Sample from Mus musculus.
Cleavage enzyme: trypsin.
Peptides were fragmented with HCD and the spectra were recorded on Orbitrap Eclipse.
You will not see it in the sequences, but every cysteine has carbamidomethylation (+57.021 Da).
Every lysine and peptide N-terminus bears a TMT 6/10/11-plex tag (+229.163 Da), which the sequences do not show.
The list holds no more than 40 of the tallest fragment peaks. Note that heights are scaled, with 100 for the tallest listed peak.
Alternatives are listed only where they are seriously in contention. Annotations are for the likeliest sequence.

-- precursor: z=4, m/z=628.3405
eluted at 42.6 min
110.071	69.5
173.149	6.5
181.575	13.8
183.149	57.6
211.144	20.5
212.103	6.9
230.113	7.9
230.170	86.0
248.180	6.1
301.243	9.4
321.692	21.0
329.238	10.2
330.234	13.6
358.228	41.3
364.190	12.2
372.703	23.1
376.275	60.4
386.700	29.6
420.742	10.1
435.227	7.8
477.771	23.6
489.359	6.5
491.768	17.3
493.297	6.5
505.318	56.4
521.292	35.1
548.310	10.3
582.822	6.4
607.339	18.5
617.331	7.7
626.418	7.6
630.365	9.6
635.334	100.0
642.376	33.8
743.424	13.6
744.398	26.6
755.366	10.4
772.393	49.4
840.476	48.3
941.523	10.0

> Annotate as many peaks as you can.
y1 +K	376.28
y2 +E	505.32
y3 +H	642.38
y3^2+	321.69
y4 +T	743.42
y5 +P	840.48
y5^2+	420.74
y6 +T	941.52
b1 +Q	358.23
b2 +Y	521.29
b3 +N	635.33
b4 +H	772.39
b4^2+	386.70
b5^2+ +P	435.23
b6^2+ +I	491.77
b7^2+ +L	548.31
b4-NH3	755.37
b8-H2O^2+	582.82
a1	330.23
a2	493.30
a3	607.34
a4	744.40
internal-PI-CO	183.15
internal-PI	211.14
internal-TQ-H2O	212.10
internal-TQ	230.11
immonium H	110.07
cleaved tag	230.17

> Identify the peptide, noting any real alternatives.
QYNHPILSSATQTPTHEK (99%)

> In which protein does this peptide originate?
Protein shisa-6 (Shisa6, Q3UH99), residues 276 to 293.

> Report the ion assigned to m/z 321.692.
m/z 321.692, ion y3^2+, the last 3 residues (HEK), charge 2+.

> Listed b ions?
b1, b2, b3, b4, b5, b6 and b7.

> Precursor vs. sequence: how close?
We calculate m/z 628.3405, so the error is -0.1 ppm.